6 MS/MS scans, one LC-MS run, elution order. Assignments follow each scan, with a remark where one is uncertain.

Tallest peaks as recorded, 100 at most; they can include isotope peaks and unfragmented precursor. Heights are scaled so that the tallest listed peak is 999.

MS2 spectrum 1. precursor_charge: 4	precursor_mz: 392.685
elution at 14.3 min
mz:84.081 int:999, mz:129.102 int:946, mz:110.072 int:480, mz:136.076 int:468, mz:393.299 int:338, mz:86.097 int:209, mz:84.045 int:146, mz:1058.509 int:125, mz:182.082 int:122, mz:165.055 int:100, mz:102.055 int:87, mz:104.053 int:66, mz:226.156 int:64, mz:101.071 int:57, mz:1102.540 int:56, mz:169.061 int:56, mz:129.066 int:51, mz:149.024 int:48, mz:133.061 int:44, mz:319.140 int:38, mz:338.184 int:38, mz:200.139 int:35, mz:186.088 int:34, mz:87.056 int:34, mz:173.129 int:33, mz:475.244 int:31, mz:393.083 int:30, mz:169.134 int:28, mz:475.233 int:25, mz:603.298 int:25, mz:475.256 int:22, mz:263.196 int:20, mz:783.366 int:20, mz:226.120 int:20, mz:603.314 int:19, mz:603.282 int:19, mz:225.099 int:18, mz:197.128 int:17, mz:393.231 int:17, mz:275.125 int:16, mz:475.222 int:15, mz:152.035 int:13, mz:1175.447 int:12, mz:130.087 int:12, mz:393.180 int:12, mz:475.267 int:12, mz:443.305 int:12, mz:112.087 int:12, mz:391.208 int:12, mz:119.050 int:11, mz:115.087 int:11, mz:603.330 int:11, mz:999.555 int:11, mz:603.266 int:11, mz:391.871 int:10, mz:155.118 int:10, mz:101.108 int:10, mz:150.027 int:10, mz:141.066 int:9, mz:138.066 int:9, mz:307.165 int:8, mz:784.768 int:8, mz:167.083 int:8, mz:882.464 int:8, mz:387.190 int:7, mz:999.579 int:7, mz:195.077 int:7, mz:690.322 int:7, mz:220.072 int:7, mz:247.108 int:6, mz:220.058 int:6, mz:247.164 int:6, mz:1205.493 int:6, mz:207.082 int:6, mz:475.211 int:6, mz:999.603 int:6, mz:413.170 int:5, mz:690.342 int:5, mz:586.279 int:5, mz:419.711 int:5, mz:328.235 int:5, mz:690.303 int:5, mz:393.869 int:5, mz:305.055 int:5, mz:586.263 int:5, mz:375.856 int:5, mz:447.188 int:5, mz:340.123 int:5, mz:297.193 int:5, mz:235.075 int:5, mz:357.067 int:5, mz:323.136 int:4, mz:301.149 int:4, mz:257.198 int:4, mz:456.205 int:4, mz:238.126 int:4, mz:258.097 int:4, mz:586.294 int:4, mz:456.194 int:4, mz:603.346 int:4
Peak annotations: 182.082 [y1 +Y], 338.184 [y2 +R], 475.244 [y3 +H], 238.126 [y3^2], 603.298 [y4 +Q], 603.282 [y9^2], 235.075 [b2 +M[Oxidation]S], 586.279 [y4-NH3], 207.082 [a2], 84.045 [imm Q-NH3], 84.081 [imm K-NH3], 87.056 [imm N], 101.071 [imm Q], 101.108 [imm K], 104.053 [imm M], 110.072 [imm H], 112.087 [imm R-NH3], 136.076 [imm Y]
What it could be:
1) M[Oxidation]SKDKNNMQHRY, 70%
2) MSKDKNNM[Oxidation]QHRY, 15%
The fragments leave the site open.
Protein match: Heterogeneous nuclear ribonucleoprotein H3 (HNRNPH3, P31942) | Protein positions: 251-262 | Precursor neutral mass: 1566.711 Da

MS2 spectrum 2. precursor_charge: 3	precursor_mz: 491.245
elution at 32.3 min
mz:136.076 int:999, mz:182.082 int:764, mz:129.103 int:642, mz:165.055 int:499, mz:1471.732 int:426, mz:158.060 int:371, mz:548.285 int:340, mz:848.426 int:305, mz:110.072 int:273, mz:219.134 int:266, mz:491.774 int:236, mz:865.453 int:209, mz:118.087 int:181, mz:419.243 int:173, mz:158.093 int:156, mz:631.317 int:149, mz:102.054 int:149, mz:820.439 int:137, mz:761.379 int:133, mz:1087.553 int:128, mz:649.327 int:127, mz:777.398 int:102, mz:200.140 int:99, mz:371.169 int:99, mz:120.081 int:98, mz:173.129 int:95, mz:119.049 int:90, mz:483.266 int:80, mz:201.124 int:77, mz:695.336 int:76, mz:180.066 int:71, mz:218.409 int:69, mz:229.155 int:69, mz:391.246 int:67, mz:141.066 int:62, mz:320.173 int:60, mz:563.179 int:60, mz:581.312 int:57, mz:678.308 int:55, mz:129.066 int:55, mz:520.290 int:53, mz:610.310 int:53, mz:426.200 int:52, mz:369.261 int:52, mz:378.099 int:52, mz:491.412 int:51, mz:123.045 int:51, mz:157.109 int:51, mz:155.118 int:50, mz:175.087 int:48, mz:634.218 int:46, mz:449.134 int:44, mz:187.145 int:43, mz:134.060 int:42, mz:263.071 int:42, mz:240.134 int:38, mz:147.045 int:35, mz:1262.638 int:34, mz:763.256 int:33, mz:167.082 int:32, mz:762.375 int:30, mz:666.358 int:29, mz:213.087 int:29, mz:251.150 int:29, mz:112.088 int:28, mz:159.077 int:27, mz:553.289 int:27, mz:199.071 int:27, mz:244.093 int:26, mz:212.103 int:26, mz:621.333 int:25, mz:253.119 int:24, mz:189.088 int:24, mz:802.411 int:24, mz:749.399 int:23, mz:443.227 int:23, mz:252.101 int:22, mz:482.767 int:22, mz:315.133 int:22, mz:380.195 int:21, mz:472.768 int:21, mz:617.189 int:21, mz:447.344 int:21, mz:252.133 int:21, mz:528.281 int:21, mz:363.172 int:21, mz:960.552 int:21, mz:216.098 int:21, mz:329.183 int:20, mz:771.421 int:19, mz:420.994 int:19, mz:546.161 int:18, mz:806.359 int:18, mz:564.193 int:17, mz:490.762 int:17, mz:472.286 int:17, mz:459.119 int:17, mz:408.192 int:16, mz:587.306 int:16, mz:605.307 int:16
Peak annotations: 182.082 [y1 +Y], 253.119 [y2 +A], 695.336 [y6], 320.173 [b2 +RY], 419.243 [b3 +V], 548.285 [b4 +E], 649.327 [b5 +T], 777.398 [b6 +Q], 848.426 [b7 +A], 553.289 [b9^2 +KE], 610.310 [b10^2 +N], 678.308 [y6-NH3], 631.317 [b5-H2O], 380.195 [b6-H2O^2], 1087.553 [b9-H2O], 391.246 [a3], 520.290 [a4], 749.399 [a6], 820.439 [a7], 1471.732 [prec], 315.133 [internal-ENA], 329.183 [internal-AKE], 443.227 [internal-AKEN], 112.088 [imm R-NH3], 136.076 [imm Y]
What it could be:
1) RYVETQAKENAY, 99%
Formula: C64H98N18O22 | Monoisotopic mass: 1470.7103 Da | Protein match: Eukaryotic translation initiation factor 3 subunit K (EIF3K, Q9UBQ5) | Protein positions: 31-42 | Precursor neutral mass: 1470.713 Da

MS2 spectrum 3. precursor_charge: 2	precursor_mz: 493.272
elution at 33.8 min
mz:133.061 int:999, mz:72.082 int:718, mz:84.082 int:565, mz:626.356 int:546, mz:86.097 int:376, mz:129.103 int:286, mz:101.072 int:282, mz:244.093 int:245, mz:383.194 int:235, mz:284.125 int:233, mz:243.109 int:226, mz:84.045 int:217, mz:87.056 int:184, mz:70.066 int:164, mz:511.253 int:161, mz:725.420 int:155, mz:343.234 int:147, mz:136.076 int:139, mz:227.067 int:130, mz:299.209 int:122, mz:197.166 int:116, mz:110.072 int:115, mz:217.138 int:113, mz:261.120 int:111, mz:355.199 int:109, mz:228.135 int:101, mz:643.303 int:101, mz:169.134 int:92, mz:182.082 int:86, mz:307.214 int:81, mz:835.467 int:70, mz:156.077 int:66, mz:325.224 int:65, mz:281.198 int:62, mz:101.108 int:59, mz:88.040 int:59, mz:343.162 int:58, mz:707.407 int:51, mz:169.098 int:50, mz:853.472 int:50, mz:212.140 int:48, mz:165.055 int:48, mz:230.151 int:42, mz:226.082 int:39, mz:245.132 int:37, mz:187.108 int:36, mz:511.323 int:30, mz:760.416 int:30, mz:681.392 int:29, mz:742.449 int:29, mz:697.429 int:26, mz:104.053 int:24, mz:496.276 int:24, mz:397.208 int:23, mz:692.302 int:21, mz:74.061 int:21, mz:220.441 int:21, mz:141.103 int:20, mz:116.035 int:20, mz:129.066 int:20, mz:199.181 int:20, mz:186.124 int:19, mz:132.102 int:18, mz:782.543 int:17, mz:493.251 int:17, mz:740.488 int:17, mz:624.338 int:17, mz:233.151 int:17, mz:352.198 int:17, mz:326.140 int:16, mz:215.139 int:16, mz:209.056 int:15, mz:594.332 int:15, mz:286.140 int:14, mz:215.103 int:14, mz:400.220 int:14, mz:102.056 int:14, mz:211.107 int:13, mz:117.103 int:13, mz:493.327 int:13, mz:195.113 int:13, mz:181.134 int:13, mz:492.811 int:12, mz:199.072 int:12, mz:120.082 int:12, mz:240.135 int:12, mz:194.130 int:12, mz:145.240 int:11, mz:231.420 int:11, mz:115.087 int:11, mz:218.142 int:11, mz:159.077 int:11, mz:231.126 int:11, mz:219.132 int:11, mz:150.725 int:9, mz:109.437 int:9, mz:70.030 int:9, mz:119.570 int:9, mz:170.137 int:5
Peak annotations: 133.061 [y1 +N], 261.120 [y2 +Q], 643.303 [y6], 230.151 [b2 +KT], 343.234 [b3 +L], 511.323 [b5 +PA], 626.356 [b6 +D], 725.420 [b7 +V], 853.472 [b8 +Q], 116.035 [y1-NH3], 243.109 [y2-H2O], 244.093 [y2-NH3], 343.162 [y3-NH3], 212.140 [b2-H2O], 325.224 [b3-H2O], 707.407 [b7-H2O], 835.467 [b8-H2O], 101.108 [a1], 697.429 [a7], 141.103 [internal-PA-CO], 169.098 [internal-PA], 187.108 [internal-DV-CO], 215.103 [internal-DV], 215.139 [internal-TL], 228.135 [internal-VQ], 284.125 [internal-PAD], 286.140 [internal-ADV], 383.194 [internal-PADV], 397.208 [internal-LPAD], 511.253 [internal-PADVQ], 70.066 [imm P], 72.082 [imm V], 74.061 [imm T], 84.045 [imm Q-NH3], 84.082 [imm K-NH3], 86.097 [imm L/I], 87.056 [imm N], 88.040 [imm D], 101.072 [imm Q]
What it could be:
1) KTLPADVQN, 99%
Formula: C42H72N12O15 | Monoisotopic mass: 984.5240 Da | Protein match: Protein SCAF11 (SCAF11, Q99590) | Protein positions: 1152-1160 | Precursor neutral mass: 984.529 Da

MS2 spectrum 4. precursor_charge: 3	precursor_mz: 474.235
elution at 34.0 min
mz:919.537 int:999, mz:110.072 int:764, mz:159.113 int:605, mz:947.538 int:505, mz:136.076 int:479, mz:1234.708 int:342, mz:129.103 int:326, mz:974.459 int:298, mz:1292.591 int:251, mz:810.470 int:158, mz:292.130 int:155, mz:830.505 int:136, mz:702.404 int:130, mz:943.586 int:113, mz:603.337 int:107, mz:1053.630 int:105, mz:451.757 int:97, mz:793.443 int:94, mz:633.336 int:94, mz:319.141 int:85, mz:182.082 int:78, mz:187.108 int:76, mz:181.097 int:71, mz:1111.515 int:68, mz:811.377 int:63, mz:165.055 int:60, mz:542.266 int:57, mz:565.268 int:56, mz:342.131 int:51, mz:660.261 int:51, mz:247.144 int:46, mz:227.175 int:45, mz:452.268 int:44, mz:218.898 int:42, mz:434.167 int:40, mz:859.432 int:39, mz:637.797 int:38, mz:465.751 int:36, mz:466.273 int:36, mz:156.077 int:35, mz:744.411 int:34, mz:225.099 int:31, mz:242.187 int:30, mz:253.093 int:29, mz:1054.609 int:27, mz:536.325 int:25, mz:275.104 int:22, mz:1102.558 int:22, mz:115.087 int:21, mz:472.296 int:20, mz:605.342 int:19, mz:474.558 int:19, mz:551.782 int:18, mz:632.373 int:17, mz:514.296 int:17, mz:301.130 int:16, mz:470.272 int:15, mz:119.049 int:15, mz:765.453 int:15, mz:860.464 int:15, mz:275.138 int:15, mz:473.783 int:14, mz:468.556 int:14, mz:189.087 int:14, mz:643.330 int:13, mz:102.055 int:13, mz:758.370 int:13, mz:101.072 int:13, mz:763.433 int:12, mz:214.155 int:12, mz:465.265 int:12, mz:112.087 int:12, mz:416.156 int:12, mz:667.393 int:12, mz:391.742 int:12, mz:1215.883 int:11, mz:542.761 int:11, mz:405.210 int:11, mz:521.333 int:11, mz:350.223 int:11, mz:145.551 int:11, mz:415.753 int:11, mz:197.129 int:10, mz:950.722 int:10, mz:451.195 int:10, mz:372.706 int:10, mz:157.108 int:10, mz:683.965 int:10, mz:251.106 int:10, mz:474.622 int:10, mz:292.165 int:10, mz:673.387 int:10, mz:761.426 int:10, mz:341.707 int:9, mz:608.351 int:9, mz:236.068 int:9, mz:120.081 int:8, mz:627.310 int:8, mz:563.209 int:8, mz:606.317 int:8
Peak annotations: 182.082 [y1 +Y], 319.141 [y2 +H], 434.167 [y3 +D], 563.209 [y4 +E], 660.261 [y5 +P], 565.268 [y9^2], 1292.591 [y10 +Y], 292.165 [b2 +KY], 761.426 [b6], 1102.558 [b9 +PED], 551.782 [b9^2], 301.130 [y2-H2O], 416.156 [y3-H2O], 1111.515 [y9-H2O], 637.797 [y10-H2O^2], 275.138 [b2-NH3], 744.411 [b6-NH3], 372.706 [b6-NH3^2], 468.556 [prec-NH3^3], 342.131 [internal-PED], 470.272 [internal-LRAE], 102.055 [imm E], 110.072 [imm H], 112.087 [imm R-NH3], 136.076 [imm Y]
What it could be:
1) KYLRAEPEDHY, 99%
Formula: C64H93N17O20 | Monoisotopic mass: 1419.6783 Da | Precursor neutral mass: 1419.683 Da
Probable second peptide in the scan: SVYQIKVHRKY [z=3] - 187.108 [b2], 603.337 [y4], 702.404 [y5], 830.505 [y6], 943.586 [y7], 1234.708 [y9]

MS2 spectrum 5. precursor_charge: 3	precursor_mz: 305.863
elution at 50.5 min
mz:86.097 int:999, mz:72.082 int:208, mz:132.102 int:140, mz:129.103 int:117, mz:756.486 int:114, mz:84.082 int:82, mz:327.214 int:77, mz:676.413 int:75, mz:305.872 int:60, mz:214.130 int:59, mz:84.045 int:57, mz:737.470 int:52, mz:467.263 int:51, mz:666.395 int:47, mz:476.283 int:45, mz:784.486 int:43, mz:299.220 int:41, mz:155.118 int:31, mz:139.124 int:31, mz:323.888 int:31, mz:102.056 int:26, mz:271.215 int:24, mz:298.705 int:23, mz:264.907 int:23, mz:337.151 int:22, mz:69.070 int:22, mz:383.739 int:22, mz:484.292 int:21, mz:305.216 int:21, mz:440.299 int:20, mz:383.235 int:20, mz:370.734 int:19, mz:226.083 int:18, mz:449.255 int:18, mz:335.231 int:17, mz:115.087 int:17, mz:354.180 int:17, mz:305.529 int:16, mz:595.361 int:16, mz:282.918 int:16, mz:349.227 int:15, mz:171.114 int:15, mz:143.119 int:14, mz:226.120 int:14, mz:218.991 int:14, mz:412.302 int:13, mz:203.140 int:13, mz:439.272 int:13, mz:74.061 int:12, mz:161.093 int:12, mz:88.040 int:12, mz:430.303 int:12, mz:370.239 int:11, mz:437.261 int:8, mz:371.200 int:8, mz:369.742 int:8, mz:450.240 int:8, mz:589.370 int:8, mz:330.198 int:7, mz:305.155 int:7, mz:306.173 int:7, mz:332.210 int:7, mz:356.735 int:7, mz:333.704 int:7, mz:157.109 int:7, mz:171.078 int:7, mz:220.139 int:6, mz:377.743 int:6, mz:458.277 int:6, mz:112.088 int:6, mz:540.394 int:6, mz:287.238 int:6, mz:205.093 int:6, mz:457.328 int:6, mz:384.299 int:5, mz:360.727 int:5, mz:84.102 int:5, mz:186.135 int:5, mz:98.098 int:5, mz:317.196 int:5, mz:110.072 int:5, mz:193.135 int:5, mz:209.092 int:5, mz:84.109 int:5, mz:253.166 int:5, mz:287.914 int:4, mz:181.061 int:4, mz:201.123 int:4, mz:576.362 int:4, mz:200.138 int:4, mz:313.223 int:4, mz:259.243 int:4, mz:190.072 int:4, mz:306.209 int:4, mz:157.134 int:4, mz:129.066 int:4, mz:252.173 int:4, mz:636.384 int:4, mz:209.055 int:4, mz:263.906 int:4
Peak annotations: 132.102 [y1 +L], 476.283 [y4 +RTS], 589.370 [y5 +L], 214.130 [b2 +RG], 327.214 [b3 +L], 440.299 [b4 +L], 298.705 [b5^2 +R], 349.227 [b6^2 +T], 784.486 [b7 +S], 201.123 [y2-H2O], 458.277 [y4-H2O], 383.739 [b7-H2O^2], 186.135 [a2], 299.220 [a3], 412.302 [a4], 756.486 [a7], 143.119 [internal-GL-CO], 171.114 [internal-GL], 74.061 [imm T], 86.097 [imm L/I], 112.088 [imm R-NH3]
What it could be:
1) RGLLRTSL, 99%
Formula: C39H74N14O11 | Monoisotopic mass: 914.5661 Da | Protein match: Elongator complex protein 4 (ELP4, Q96EB1) | Protein positions: 289-296 | Precursor neutral mass: 914.567 Da

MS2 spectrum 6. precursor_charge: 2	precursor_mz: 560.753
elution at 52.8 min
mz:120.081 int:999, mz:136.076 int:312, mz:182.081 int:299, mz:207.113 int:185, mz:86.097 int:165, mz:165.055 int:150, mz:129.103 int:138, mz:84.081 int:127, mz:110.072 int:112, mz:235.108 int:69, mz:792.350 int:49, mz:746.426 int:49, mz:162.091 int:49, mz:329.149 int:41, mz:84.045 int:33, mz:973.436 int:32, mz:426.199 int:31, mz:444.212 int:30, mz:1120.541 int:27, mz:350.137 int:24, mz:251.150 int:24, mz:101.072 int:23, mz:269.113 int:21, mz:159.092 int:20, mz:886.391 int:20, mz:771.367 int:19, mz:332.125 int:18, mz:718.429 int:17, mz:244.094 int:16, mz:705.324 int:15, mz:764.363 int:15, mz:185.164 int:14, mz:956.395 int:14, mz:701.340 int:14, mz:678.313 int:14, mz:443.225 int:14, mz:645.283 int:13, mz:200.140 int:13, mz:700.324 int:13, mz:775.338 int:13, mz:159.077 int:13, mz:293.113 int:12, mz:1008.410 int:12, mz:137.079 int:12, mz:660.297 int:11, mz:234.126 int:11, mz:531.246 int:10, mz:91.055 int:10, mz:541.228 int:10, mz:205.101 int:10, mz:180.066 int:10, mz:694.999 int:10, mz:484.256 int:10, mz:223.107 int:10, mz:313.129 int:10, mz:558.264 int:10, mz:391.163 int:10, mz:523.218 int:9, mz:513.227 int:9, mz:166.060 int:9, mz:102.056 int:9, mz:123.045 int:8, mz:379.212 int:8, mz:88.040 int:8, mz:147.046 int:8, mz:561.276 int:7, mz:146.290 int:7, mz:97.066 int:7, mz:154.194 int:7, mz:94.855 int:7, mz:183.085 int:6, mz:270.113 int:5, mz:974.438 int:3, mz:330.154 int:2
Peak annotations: 182.081 [y1 +Y], 329.149 [y2 +F], 700.324 [y5 +KEN], 771.367 [y6 +A], 886.391 [y7 +D], 973.436 [y8 +S], 235.108 [b2 +FS], 350.137 [b3 +D], 678.313 [b6 +AKE], 792.350 [b7 +N], 956.395 [y8-NH3], 332.125 [b3-H2O], 531.246 [b5-H2O], 660.297 [b6-H2O], 775.338 [b7-NH3], 207.113 [a2], 200.140 [internal-AK], 244.094 [internal-EN], 391.163 [internal-ENF], 443.225 [internal-AKEN], 444.212 [internal-DAKE], 84.045 [imm E-H2O], 84.081 [imm K-NH3], 88.040 [imm D], 102.056 [imm E], 120.081 [imm F], 136.076 [imm Y], 137.079 [imm Y isotope], 183.085 [y1 isotope], 330.154 [y2 isotope], 974.438 [y8 isotope]
What it could be:
1) FSDAKENFY, 99%
Formula: C52H69N11O17 | Monoisotopic mass: 1119.4873 Da | Protein match: Protein arginine N-methyltransferase 9 (PRMT9, Q6P2P2) | Protein positions: 134-142 | Precursor neutral mass: 1119.491 Da

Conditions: Biological source: Homo sapiens. Sample details: extract: MHC class I immunoprecipitated peptides. Note that the peptides were measured with no protease digestion. Acquisition was done on orbitrap.